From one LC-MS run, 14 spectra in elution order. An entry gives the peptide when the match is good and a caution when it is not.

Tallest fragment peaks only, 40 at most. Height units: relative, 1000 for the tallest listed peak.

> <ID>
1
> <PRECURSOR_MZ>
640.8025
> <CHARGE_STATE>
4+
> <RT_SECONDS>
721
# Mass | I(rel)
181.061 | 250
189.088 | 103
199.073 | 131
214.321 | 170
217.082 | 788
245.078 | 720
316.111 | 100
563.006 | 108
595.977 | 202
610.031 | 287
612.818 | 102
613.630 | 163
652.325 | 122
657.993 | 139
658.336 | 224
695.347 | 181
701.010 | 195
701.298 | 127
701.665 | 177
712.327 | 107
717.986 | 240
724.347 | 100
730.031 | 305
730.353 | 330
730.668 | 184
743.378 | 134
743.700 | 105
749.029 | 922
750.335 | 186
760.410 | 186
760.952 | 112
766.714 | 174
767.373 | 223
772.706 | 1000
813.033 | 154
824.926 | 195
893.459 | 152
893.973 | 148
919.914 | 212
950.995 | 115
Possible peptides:
- DEAGSEADHEGTHSTKRGHAKSRP	90%
Modified residues: none; Chemical formula: C102H162N38O40; Protein: Fibrinogen alpha chain (FGA, P02671); Location: 605-628
Assigned peaks: {"772.706": "y22^3", "749.029": "y21^3", "217.082": "a2", "245.078": "b2", "730.031": "y20^3", "595.977": "y16^3", "701.010": "y19^3", "824.926": "y15^2", "760.410": "y14^2", "893.459": "y16^2", "657.993": "y18^3", "189.088": "int ST", "316.111": "b3"}

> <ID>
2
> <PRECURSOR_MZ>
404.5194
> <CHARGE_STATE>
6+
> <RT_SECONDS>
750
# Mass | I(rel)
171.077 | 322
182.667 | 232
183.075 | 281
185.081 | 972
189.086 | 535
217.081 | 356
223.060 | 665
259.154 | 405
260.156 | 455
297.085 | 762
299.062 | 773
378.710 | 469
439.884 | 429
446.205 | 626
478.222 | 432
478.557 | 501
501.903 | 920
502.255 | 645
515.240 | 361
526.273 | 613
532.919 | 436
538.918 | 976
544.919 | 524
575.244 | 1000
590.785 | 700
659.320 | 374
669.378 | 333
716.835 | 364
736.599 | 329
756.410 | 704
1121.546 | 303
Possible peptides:
- KMADEAGSEADHEGTHSTKRGHA	90%
Modified residues: none; Chemical formula: C96H152N34O38S; Protein: Fibrinogen alpha chain (FGA, P02671); Location: 602-624
Assigned peaks: {"575.244": "b5", "501.903": "y14^3", "756.410": "y7", "590.785": "y11^2", "446.205": "b4", "526.273": "y10^2", "189.086": "int ST", "544.919": "y15^3", "478.557": "y13^3 M+1", "378.710": "y7^2", "478.222": "y13^3", "439.884": "y12^3", "659.320": "y12^2", "716.835": "y13^2", "217.081": "int SE", "669.378": "y6", "171.077": "int ST-H2O"}

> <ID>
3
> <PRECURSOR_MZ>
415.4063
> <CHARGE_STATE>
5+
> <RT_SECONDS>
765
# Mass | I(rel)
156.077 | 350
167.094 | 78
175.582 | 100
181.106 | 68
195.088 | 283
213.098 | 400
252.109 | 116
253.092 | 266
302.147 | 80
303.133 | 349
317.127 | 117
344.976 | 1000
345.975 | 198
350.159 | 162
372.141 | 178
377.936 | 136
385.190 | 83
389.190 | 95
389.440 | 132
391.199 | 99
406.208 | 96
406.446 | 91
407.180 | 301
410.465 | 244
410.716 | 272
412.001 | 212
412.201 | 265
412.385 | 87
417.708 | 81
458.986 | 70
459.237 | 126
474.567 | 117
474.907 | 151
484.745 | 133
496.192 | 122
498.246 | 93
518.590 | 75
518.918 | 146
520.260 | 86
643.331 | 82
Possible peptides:
- HDWGHEKQRKHNLGHGH	99%
Modified residues: none; Chemical formula: C89H129N35O24; Protein: Kininogen-1 (KNG1, P01042); Location: 429-445
Assigned peaks: {"213.098": "y2", "156.077": "y1", "407.180": "y4", "195.088": "y2-H2O", "253.092": "b2", "412.201": "precursor-NH3^5 M+1", "412.001": "precursor-NH3^5", "350.159": "y3", "496.192": "b4", "317.127": "b5^2", "252.109": "int GHG", "175.582": "y3^2", "520.260": "y5", "518.590": "b12^3"}

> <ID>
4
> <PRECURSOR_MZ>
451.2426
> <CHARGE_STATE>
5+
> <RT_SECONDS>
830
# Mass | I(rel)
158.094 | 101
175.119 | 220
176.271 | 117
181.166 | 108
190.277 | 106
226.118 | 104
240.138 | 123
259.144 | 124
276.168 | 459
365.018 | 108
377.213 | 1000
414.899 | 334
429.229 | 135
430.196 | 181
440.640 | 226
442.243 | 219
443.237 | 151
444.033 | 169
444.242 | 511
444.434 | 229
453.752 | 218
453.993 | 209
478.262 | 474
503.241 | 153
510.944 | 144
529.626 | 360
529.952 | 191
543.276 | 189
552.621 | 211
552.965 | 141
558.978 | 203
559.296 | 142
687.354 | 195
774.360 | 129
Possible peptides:
- GDKELRTGKEKVTSGSTTTTR	90%
Modified residues: none; Chemical formula: C91H162N30O36; Protein: Fibrinogen alpha chain (FGA, P02671); Location: 438-458
Assigned peaks: {"377.213": "y3", "478.262": "y4", "276.168": "y2", "529.626": "b15^3", "414.899": "b11^3", "175.119": "y1", "543.276": "b5", "430.196": "b4", "429.229": "b8^2", "259.144": "y2-NH3", "158.094": "y1-NH3"}

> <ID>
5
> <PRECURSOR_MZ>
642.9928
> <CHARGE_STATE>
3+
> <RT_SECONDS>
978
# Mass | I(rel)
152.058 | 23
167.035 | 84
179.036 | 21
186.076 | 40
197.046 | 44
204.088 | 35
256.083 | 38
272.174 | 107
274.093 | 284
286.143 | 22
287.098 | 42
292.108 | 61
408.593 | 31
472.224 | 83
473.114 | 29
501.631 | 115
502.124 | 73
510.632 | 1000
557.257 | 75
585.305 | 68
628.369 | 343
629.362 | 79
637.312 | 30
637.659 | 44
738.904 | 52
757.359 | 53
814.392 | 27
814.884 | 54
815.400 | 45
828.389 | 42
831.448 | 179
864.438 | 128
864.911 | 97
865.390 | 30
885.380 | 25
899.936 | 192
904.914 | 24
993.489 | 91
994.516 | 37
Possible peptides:
- KAVDTNRASVGQDSPEPR	90%
Modified residues: none; Chemical formula: C78H131N27O30; Protein: Plexin domain-containing protein 2 (PLXDC2, Q6UX71); Location: 73-90
Assigned peaks: {"899.936": "y17^2", "272.174": "y2", "585.305": "y5", "814.884": "y15^2", "757.359": "y14^2", "828.389": "y7", "637.312": "precursor-NH3^3"}

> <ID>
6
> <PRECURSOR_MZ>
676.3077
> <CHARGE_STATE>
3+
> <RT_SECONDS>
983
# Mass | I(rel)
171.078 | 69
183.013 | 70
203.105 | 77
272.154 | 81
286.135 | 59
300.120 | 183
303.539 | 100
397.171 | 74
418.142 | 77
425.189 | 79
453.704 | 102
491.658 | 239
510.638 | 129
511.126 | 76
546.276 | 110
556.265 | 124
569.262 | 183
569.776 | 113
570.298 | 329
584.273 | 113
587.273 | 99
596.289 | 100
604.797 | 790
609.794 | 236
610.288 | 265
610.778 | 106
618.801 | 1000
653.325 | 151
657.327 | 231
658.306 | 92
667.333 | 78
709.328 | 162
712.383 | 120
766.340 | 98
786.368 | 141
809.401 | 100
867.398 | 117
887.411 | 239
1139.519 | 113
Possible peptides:
- RGGSTSYGTGSETESPRNPS	90%
Modified residues: none; Chemical formula: C80H127N27O35; Protein: Fibrinogen alpha chain (FGA, P02671); Location: 271-290
Assigned peaks: {"570.298": "y5", "887.411": "y8", "657.327": "y6", "300.120": "y3-NH3", "709.328": "b7", "786.368": "y7", "867.398": "b9", "453.704": "b10-H2O^2", "766.340": "b8", "425.189": "b9-H2O^2", "203.105": "y2", "171.078": "b4-NH3^2"}

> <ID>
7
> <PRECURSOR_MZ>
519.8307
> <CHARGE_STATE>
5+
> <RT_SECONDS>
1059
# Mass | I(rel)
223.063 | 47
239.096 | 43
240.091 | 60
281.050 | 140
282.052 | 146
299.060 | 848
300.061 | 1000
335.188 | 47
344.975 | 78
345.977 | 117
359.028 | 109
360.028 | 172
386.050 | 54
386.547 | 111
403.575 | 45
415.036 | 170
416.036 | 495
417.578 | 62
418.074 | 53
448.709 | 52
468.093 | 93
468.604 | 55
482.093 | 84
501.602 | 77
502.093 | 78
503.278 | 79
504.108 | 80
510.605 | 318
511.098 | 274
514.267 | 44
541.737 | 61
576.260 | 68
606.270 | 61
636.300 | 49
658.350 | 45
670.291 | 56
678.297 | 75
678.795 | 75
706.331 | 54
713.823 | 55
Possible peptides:
- ESKSYKMADEAGSEADHEGTHSTK	90%
Modified residues: none; Chemical formula: C105H163N31O44S; Protein: Fibrinogen alpha chain (FGA, P02671); Location: 597-620
Assigned peaks: {"678.795": "y13^2 M+1", "678.297": "y13^2", "576.260": "b10-H2O^2", "541.737": "y10^2", "606.270": "y11^2", "713.823": "y14^2", "706.331": "b6-NH3", "448.709": "y8^2", "335.188": "y3"}

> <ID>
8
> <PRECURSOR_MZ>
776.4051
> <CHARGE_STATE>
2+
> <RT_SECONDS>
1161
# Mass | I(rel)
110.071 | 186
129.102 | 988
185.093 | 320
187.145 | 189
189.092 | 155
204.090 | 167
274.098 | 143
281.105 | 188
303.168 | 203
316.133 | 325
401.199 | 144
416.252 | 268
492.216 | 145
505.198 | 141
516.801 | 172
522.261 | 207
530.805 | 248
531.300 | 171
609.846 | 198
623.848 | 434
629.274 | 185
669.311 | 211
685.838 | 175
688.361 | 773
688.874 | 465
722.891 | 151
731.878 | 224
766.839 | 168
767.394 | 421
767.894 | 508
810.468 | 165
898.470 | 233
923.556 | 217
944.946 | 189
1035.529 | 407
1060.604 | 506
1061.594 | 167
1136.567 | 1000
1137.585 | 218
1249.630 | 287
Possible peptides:
- SSKITHRIHWESA	99%
Modified residues: none; Chemical formula: C68H106N22O20; Protein: Complement C3 (C3, P01024); Location: 1304-1316
Assigned peaks: {"1136.567": "y9", "688.361": "b11^2", "767.894": "precursor-NH3^2", "1060.604": "b9", "623.848": "b10^2", "767.394": "precursor-H2O^2", "1035.529": "y8", "316.133": "int WE", "1249.630": "y10", "416.252": "b4", "530.805": "b9^2", "898.470": "y7", "731.878": "b12^2", "923.556": "b8", "303.168": "b3", "110.071": "immonium H", "629.274": "y5", "810.468": "b7", "722.891": "b12-H2O^2", "492.216": "y4"}

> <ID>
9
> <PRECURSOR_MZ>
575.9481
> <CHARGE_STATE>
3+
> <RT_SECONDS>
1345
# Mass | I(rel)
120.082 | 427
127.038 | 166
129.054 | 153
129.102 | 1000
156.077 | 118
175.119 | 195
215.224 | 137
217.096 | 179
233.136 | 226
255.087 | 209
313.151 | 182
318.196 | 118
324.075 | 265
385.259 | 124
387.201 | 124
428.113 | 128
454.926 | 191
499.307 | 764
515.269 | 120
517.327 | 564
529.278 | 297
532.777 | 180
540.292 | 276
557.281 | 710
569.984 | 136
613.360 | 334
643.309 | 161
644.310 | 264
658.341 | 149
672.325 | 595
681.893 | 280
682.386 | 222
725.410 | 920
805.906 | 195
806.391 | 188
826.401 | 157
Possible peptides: none found

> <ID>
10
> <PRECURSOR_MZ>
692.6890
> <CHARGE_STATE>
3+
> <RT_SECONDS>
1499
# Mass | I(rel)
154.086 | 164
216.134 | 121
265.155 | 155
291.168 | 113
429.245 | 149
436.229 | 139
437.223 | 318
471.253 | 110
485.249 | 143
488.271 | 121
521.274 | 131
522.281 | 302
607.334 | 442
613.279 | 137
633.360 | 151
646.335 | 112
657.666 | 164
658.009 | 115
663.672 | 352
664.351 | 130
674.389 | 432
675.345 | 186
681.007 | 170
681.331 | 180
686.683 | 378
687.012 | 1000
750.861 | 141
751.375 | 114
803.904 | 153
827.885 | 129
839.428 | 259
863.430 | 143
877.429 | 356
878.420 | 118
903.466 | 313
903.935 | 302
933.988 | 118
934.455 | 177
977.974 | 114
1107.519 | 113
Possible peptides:
- NRQAGAAGSRMNFRPGVLSS	90%
Modified residues: none; Chemical formula: C85H142N32O27S; Protein: Inter-alpha-trypsin inhibitor heavy chain H4 (ITIH4, Q14624); Location: 648-667
Assigned peaks: {"687.012": "precursor-NH3^3", "686.683": "precursor-H2O^3", "877.429": "b17-NH3^2", "903.466": "y18^2", "839.428": "y17^2", "681.331": "b13^2", "803.904": "y16^2", "485.249": "b10^2", "750.861": "b14-NH3^2", "933.988": "b18-NH3^2"}

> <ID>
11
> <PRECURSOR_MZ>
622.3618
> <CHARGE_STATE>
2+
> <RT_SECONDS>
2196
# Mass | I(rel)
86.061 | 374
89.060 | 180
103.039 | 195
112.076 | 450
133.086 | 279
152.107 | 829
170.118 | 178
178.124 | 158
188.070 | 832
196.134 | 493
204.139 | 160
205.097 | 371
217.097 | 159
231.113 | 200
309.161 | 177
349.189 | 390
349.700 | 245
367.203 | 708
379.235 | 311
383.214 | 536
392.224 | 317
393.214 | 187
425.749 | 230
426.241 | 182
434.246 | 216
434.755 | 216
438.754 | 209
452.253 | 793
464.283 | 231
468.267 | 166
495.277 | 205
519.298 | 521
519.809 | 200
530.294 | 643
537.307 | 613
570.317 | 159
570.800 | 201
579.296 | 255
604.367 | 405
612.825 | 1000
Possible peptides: unknown

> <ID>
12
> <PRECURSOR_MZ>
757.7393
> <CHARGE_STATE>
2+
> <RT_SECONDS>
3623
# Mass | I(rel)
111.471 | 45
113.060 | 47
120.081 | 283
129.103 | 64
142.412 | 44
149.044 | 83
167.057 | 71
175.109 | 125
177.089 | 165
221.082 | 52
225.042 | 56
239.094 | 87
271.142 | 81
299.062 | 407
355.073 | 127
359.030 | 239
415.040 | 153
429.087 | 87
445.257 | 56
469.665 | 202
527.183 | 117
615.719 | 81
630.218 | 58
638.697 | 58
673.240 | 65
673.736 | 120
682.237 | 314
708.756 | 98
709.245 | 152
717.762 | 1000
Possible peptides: no confident match

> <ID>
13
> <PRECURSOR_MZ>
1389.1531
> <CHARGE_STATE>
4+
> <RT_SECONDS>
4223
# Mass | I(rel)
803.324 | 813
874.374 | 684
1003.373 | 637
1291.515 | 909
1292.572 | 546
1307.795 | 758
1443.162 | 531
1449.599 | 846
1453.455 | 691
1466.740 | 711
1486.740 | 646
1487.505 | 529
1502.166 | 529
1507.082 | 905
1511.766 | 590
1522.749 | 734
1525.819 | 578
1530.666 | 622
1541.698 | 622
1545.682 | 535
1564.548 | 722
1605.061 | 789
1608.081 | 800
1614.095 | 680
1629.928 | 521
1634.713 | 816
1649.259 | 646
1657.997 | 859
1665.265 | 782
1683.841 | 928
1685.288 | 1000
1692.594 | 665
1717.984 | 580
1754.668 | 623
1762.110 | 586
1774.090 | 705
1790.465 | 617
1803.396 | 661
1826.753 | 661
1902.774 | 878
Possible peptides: none found

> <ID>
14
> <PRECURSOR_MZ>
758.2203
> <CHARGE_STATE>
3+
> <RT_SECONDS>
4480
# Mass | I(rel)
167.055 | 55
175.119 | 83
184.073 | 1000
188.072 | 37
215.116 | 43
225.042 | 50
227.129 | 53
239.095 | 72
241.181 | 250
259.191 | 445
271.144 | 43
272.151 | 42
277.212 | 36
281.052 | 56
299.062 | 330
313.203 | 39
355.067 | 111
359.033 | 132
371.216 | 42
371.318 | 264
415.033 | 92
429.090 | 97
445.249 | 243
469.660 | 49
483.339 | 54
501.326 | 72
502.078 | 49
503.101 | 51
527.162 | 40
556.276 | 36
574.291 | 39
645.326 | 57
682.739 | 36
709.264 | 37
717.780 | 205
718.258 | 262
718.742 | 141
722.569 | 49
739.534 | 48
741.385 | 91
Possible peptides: unknown

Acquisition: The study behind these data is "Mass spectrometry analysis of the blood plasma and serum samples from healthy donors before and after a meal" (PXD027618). The sample was sourced from Homo sapiens. Conditions of this sample: material: blood serum; clinical group: healthy; extract: endogenous peptides (below 10 kDa ultrafiltrate, C18 desalted). Was there a digestion step? No, the peptides were measured without protease treatment. Instrument of acquisition: Q Exactive HF.